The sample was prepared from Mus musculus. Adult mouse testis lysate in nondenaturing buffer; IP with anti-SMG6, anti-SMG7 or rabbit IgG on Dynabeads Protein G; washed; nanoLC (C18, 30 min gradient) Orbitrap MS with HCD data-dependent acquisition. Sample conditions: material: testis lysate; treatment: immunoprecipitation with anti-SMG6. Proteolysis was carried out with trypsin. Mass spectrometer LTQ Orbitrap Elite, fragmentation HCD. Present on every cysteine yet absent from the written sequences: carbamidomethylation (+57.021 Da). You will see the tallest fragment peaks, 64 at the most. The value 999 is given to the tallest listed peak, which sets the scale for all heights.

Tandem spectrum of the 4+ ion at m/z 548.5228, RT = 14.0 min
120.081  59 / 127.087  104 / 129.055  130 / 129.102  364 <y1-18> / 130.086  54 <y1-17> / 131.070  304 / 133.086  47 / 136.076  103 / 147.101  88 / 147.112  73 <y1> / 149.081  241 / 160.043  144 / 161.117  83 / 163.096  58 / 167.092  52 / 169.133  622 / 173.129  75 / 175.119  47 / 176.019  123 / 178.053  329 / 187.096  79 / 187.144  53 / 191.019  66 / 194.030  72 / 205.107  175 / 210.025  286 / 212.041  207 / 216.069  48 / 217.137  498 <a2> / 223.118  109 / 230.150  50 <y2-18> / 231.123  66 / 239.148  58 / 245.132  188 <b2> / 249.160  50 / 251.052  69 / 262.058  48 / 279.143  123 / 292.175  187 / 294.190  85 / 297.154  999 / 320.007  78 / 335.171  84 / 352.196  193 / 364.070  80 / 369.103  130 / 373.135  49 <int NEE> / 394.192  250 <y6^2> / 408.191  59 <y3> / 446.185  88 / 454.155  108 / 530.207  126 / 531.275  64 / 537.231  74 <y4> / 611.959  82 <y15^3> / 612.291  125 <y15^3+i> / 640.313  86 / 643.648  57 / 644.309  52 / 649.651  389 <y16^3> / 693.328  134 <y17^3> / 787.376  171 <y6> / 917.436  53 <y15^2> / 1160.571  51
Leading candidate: LMLMSRNEEATKHLECTK
Confidence: 0.90
Elemental formula: C90H155N27O30S3 | Monoisotopic mass: 2190.0595 Da | Precursor error: +1.2 ppm | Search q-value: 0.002 | Species: Mus musculus | Stretches of unproven order: M4-K12, H13-L14, C16-T17